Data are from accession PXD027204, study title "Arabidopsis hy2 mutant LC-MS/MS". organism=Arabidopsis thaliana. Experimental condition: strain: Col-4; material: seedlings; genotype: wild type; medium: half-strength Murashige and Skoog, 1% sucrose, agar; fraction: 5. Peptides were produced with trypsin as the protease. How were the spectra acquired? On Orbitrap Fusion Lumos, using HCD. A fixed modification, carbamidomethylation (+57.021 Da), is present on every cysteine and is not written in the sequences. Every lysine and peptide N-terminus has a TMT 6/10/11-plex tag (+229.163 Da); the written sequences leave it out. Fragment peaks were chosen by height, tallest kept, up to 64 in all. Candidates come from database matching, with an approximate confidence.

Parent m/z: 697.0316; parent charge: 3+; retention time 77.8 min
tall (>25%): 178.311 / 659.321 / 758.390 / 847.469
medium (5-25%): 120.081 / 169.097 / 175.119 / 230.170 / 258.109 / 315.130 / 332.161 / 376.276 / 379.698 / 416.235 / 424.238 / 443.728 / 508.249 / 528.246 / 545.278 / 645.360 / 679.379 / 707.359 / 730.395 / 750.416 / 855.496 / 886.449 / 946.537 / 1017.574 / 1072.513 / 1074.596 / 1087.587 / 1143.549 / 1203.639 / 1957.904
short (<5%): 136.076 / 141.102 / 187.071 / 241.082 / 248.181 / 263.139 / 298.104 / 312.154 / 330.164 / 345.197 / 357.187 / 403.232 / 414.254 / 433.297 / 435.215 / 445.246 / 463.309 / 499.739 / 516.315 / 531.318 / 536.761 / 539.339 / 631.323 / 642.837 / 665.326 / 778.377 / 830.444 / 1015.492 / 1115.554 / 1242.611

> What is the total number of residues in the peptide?
A total of 17 residues.

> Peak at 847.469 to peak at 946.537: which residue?
The gap equals 99.068 and corresponds to valine (V), which has a residue mass of 99.068.

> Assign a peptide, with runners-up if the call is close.
ADENVQEGAVPAYLLDR (prob. 0.99)

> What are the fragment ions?
136.076 (immonium Y), 141.102 (int(PA-CO)), 169.097 (int(PA)), 175.119 (y1), 187.071 (int(EG)), 230.170 (tag ion), 258.109 (int(QE)), 315.130 (int(QEG)), 332.161 (int(PAY)), 403.232 (y3), 416.235 (b2), 424.238 (y7^2), 445.246 (int(PAYL)), 516.315 (y4), 545.278 (b3), 631.323 (a4), 659.321 (b4), 679.379 (y5), 730.395 (a5), 750.416 (y6), 758.390 (b5), 830.444 (y7-NH3), 847.469 (y7), 886.449 (b6), 946.537 (y8), 1015.492 (b7), 1017.574 (y9), 1072.513 (b8), 1074.596 (y10), 1115.554 (a9), 1143.549 (b9), 1203.639 (y11), 1242.611 (b10)

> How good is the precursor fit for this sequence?
The error is +1.9 ppm relative to the theoretical m/z of 697.0303.